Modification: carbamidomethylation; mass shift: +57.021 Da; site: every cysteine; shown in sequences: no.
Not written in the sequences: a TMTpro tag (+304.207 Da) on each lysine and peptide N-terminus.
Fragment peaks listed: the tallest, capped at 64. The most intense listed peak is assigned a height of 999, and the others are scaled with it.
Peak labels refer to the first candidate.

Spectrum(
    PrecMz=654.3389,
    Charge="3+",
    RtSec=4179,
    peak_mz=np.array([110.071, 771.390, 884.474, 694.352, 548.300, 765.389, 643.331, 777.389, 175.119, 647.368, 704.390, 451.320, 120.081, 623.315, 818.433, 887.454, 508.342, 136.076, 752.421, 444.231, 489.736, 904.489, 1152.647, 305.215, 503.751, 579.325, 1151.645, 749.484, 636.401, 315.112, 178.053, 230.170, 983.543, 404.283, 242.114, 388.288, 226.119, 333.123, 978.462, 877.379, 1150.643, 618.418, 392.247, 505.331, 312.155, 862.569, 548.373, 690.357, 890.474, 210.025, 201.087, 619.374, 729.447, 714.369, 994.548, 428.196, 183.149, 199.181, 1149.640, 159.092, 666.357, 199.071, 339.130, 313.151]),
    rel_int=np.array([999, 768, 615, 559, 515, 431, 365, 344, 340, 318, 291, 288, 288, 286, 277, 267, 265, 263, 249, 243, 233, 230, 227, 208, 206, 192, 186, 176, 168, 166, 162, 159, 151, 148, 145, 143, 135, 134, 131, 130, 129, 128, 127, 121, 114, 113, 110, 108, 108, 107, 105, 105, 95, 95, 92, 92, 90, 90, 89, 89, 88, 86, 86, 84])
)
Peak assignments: 159.092: imm W | 175.119: y1 | 226.119: internal GAP | 305.215: intact tag | 548.300: b3 | 619.374: a4 | 643.331: y5 | 647.368: b4 | 704.390: b5 | 714.369: y6 | 771.390: y7 | 818.433: b6 | 884.474: y8 | 978.462: b7 | 983.543: y9
Putative peptide: AGDVGNCVLGAPQWGR (confidence 99%)
Mods: only the fixed ones | Elemental formula: C78[13C]7H134N24[15N]2O25S | Theoretical neutral mass: 1959.9910 Da | Explained intensity: 32% | Protein: Raftlin (Rftn1, Q6A0D4) | Location: 490-505 | Measured neutral mass: 1959.995 Da

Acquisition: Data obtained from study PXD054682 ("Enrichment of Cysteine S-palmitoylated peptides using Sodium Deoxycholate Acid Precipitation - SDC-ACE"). The study covers Acyrthosiphon pisum and Mus musculus. Sample conditions: material: tissue membrane protein fraction (pooled TMT mix of six tissues); tmt channels: kidney, heart, brain, liver, brown adipose tissue, white adipose tissue (2 replicates each), tissue mixture; extract: SDC-ACE enriched de-palmitoylated peptides; method: TMTpro labelling, high pH RP fractionation, Orbitrap Exploris 480, HCD; fraction: high pH fraction 05. The sample was digested using trypsin. Fragmented by HCD.